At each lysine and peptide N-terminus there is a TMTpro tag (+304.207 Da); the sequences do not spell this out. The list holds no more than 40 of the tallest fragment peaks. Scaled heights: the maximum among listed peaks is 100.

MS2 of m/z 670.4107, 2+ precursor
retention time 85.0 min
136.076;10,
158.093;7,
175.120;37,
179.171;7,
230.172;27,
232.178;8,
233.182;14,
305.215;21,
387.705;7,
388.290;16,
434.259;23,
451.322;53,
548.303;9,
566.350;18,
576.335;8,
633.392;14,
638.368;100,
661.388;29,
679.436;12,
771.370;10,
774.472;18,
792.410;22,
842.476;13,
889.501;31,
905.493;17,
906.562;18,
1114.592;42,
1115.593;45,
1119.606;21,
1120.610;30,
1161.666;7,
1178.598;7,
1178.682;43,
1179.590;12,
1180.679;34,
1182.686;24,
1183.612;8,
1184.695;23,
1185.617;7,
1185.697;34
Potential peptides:
#1 EGGLLDK - 75%
#2 EGGLIDK - 20%
Observed mass: 1338.807 Da
Annotation (top candidate): y1 = 451.322 | b6 = 889.501 | b4 = 661.388 | b1 = 434.259 | whole tag = 305.215 | y6 = 906.562 | y2 = 566.350 | b5 = 774.472 | a4 = 633.392 | y3 = 679.436 | b3 = 548.303

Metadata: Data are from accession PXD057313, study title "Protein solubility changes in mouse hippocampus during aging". Sample organism: Mus musculus. Sample conditions: run type: fraction series; material: hippocampus; fraction: 40. The peptides come from proteins digested with trypsin. Acquired on Orbitrap Exploris 480 with HCD.